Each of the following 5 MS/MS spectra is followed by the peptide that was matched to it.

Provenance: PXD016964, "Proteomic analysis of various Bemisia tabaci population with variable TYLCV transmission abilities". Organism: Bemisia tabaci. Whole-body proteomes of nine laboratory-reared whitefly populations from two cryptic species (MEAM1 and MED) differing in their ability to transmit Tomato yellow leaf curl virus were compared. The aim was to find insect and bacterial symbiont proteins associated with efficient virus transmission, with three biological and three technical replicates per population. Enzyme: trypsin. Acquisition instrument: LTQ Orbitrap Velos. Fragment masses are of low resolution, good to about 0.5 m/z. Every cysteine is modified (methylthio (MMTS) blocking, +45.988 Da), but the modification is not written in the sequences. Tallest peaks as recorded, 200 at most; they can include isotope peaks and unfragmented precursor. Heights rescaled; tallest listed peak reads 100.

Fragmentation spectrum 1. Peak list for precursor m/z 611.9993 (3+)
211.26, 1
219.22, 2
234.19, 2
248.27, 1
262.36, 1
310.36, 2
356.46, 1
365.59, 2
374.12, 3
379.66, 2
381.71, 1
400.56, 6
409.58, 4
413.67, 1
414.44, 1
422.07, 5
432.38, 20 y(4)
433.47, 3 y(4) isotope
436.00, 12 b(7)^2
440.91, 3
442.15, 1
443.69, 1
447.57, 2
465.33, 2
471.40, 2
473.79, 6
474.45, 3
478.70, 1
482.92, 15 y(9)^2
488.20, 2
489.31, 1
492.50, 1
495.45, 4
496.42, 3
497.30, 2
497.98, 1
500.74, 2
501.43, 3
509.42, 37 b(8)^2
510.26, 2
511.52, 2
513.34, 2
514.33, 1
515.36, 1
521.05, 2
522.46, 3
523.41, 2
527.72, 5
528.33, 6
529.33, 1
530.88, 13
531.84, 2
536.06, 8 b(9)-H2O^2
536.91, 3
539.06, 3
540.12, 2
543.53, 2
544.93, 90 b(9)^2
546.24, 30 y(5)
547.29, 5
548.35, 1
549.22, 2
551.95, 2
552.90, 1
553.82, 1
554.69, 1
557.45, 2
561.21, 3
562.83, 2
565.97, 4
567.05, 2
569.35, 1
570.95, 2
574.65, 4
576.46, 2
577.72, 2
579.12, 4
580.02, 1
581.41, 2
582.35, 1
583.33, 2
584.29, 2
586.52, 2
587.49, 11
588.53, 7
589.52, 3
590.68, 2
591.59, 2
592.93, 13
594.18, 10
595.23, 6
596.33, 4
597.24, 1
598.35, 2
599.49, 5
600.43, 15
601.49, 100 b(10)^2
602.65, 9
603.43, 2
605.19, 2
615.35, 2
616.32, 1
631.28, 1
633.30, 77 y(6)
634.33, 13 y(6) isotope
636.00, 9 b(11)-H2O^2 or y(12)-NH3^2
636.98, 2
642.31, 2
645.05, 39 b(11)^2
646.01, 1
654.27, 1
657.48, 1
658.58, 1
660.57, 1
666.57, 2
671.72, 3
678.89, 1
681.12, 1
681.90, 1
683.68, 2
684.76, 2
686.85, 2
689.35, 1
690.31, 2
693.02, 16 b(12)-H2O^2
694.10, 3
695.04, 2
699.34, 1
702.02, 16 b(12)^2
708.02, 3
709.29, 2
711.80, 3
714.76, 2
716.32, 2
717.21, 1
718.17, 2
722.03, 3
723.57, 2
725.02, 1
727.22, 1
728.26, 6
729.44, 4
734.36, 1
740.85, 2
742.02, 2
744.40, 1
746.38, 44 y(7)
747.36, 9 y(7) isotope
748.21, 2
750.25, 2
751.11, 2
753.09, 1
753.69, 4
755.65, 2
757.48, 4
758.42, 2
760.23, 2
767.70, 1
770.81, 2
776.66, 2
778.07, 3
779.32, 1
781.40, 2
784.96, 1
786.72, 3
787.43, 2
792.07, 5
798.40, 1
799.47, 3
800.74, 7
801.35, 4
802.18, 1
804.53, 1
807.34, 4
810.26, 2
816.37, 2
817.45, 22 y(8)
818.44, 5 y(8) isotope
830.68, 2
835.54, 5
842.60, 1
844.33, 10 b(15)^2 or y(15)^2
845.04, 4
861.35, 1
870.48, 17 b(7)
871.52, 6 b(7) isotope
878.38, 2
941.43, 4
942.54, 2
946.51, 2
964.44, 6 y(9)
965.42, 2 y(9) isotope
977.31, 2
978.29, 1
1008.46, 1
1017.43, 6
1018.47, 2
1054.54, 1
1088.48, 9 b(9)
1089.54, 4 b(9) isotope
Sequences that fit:
  FNERPIIFALSNPTSK (confident)
Mods: none
Explained intensity: 58%
Cleavages seen: 6 of 15
From protein: Malic enzyme (BEMITA_LOCUS8305, A0A9P0C904)
Taxon: Bemisia tabaci
Order not fixed by the main ion series: F1-I7, P13-K16

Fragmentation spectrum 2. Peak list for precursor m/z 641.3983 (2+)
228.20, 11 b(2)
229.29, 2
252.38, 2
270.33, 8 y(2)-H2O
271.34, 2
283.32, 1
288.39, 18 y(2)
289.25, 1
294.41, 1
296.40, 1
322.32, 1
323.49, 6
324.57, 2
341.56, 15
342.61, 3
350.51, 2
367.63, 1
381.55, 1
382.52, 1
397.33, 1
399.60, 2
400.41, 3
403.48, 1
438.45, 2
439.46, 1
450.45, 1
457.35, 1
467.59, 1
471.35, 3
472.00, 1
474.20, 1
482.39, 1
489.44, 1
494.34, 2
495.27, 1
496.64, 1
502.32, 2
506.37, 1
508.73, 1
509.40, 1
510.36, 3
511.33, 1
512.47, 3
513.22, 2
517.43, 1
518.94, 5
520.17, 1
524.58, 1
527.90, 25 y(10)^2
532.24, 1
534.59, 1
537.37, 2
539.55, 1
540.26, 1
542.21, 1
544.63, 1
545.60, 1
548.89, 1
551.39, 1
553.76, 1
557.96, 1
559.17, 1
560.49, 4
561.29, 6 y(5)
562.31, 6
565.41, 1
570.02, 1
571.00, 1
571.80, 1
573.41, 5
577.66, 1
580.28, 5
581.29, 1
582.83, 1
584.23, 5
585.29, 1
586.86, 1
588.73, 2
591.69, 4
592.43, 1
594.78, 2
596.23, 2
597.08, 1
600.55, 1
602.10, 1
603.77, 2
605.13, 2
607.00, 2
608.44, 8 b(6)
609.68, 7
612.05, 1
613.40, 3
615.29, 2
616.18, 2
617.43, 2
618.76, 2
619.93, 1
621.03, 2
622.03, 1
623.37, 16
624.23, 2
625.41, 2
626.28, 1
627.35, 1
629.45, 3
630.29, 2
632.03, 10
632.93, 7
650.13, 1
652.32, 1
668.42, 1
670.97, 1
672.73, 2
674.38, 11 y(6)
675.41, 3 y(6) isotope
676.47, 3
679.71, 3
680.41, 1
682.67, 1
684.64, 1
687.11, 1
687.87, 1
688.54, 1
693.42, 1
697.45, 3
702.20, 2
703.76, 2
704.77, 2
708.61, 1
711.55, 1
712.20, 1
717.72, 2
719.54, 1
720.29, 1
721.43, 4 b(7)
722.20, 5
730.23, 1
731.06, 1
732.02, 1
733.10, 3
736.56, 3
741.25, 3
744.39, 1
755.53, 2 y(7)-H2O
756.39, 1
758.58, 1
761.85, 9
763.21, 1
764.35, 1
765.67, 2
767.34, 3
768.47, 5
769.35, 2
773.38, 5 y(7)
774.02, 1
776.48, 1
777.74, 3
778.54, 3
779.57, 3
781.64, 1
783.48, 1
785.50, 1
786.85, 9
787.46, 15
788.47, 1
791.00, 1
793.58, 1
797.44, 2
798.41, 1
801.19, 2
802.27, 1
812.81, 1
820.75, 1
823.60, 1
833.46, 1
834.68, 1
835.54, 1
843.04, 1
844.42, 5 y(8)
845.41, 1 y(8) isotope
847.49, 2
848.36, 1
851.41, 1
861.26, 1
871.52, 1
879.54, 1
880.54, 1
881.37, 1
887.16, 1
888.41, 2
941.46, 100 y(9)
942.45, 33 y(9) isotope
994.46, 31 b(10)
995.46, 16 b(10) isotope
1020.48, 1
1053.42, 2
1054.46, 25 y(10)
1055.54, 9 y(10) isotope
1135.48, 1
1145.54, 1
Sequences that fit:
  VKLPAVISADLR (confident)
Mods: none
Explained intensity: 46%
Cleavages seen: 7 of 11
From protein: Electron transfer flavoprotein subunit beta (BEMITA_LOCUS3692, A0A9P0EYD9)
Taxon: Bemisia tabaci
Order not fixed by the main ion series: V1-K2, S8-D10, L11-R12

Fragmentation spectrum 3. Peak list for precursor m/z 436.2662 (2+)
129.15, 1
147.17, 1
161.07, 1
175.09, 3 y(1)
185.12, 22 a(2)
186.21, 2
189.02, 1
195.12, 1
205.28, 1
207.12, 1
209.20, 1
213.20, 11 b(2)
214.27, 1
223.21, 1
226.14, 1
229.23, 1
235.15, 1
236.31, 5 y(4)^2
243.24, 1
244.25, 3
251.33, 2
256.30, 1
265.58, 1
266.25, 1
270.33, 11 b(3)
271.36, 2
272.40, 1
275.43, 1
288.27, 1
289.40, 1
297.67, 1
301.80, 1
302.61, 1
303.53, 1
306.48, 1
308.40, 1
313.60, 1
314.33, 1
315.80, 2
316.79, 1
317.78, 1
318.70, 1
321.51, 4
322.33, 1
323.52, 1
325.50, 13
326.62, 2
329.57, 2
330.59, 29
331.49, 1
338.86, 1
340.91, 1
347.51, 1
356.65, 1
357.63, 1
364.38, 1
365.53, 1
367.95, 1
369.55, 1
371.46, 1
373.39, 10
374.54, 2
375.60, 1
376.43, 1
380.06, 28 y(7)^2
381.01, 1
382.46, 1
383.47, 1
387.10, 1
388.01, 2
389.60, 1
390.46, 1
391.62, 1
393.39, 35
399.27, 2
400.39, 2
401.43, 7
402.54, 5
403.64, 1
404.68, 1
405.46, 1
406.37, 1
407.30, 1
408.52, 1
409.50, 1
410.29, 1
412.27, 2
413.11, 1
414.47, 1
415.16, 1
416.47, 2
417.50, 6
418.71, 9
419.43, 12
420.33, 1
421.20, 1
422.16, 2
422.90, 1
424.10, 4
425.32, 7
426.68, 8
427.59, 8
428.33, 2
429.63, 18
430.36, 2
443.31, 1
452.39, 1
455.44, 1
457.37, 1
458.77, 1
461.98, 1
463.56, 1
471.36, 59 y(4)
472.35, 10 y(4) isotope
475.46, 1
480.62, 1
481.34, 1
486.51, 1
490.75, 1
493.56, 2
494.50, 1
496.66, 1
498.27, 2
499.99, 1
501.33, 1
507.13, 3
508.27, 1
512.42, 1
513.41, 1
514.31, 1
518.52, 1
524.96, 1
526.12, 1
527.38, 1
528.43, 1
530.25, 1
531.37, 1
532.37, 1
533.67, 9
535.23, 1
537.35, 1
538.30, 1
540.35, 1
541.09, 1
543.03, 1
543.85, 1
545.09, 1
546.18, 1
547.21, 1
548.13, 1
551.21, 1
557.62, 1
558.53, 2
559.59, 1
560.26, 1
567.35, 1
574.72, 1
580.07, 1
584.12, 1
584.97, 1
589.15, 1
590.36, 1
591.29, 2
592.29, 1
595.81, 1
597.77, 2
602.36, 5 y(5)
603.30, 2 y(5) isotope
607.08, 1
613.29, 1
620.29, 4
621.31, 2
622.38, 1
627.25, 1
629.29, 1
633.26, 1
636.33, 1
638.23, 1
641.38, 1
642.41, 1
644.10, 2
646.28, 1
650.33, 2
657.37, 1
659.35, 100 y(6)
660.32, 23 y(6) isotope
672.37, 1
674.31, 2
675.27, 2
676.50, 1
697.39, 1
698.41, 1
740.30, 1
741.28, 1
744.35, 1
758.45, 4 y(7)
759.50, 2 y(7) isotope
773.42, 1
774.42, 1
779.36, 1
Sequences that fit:
  IVGMPAKR (probable)
Mods: none
Explained intensity: 46%
Cleavages seen: 5 of 7
Order not fixed by the main ion series: P5-K7

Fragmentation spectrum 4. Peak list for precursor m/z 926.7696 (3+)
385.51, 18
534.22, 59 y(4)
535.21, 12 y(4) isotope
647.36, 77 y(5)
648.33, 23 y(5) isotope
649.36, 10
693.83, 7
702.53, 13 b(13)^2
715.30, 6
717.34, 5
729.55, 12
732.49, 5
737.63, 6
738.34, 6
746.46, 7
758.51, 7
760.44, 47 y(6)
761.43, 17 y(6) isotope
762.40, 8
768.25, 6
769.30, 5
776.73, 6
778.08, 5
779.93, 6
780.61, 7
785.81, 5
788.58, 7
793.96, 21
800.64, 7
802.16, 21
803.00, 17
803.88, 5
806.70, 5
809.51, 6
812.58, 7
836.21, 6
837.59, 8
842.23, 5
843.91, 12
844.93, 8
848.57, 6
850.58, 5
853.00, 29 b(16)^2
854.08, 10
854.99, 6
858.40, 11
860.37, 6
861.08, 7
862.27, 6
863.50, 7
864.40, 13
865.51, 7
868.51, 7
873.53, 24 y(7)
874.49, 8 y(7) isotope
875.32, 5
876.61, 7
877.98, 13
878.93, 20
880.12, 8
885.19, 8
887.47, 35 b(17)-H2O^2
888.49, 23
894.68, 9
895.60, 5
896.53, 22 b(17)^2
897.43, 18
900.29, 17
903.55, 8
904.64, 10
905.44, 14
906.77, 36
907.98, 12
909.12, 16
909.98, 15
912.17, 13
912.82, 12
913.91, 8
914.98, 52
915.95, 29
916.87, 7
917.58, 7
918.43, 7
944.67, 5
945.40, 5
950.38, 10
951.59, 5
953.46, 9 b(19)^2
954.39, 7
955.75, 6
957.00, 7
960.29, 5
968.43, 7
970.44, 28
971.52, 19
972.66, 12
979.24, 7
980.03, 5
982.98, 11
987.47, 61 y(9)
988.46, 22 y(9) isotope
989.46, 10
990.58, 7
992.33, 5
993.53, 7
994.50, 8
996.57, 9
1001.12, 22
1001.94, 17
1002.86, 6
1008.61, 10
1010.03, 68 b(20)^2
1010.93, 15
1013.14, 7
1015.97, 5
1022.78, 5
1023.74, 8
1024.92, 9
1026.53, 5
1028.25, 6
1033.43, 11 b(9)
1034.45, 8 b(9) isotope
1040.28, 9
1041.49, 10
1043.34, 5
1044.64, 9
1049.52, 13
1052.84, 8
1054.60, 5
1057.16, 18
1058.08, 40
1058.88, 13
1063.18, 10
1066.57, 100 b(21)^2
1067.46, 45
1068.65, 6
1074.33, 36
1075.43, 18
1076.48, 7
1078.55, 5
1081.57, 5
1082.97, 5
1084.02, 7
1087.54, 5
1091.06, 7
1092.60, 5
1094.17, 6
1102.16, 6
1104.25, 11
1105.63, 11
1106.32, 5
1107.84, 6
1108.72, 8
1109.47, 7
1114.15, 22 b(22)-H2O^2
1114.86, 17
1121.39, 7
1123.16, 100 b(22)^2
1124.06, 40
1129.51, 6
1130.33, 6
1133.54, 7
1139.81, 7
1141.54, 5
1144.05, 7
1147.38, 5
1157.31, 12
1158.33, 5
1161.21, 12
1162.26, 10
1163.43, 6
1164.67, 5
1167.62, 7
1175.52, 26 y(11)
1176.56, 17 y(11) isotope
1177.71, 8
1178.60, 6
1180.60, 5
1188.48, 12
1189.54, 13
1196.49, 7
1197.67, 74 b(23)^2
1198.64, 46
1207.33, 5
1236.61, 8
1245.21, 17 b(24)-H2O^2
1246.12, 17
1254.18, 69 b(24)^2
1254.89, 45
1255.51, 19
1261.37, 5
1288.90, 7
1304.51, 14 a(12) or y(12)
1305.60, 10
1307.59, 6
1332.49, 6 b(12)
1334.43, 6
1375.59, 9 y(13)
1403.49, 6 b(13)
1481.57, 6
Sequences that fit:
  ACGNMFHLLQGNAAETSGGLLICLPR (confident)
Mods: only the fixed ones
Explained intensity: 36%
Cleavages seen: 12 of 25
From protein: Selenide, water dikinase (BEMITA_LOCUS7191, A0A9P0AD62)
Taxon: Bemisia tabaci
Order not fixed by the main ion series: A1-L9, Q10-N12, A14-E15, P25-R26

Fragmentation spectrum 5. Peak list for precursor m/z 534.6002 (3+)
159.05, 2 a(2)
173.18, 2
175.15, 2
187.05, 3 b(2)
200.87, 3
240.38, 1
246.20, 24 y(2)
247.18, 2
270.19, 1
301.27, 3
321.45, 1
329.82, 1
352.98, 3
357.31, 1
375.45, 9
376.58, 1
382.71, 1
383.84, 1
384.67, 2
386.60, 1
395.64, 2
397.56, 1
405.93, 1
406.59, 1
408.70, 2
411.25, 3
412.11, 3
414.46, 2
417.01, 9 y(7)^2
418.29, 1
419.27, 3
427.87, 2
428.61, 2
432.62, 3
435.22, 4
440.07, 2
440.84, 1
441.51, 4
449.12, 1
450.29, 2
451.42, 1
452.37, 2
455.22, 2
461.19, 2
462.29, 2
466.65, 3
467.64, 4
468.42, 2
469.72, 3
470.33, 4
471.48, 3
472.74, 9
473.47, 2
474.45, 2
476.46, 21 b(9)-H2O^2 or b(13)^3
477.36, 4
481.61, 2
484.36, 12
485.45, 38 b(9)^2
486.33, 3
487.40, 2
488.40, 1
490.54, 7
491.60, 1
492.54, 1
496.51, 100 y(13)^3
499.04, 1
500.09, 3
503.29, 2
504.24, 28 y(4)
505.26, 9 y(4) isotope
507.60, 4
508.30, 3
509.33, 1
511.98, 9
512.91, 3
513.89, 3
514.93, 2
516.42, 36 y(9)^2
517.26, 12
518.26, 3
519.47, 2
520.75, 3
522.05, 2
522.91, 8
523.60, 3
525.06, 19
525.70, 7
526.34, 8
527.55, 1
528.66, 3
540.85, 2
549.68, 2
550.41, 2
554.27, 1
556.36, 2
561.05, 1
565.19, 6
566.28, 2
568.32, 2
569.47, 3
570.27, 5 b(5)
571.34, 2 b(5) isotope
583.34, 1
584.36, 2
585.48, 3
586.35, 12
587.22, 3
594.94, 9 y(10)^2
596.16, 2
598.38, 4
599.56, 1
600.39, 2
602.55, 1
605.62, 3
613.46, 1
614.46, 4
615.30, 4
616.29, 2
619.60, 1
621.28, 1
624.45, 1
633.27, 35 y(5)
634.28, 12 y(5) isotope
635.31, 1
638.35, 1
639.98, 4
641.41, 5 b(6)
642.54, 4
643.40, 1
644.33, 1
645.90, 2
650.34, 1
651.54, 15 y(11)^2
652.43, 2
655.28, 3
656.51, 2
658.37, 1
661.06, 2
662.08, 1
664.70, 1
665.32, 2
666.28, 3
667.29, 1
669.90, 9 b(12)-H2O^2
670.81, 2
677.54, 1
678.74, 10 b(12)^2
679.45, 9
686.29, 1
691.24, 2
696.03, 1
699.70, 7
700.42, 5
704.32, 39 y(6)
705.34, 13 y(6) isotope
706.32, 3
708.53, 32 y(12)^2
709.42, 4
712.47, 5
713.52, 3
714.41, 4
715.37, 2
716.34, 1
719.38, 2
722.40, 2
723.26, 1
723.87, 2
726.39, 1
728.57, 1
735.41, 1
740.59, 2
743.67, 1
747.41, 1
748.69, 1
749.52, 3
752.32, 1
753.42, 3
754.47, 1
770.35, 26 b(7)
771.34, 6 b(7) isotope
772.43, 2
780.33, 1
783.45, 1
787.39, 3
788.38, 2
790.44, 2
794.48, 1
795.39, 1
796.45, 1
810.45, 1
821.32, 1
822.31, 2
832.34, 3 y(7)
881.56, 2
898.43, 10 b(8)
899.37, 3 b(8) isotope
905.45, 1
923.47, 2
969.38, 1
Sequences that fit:
  DANLRAEKAEEEAR (confident)
Mods: none
Explained intensity: 52%
Cleavages seen: 11 of 13
Order not fixed by the main ion series: A13-R14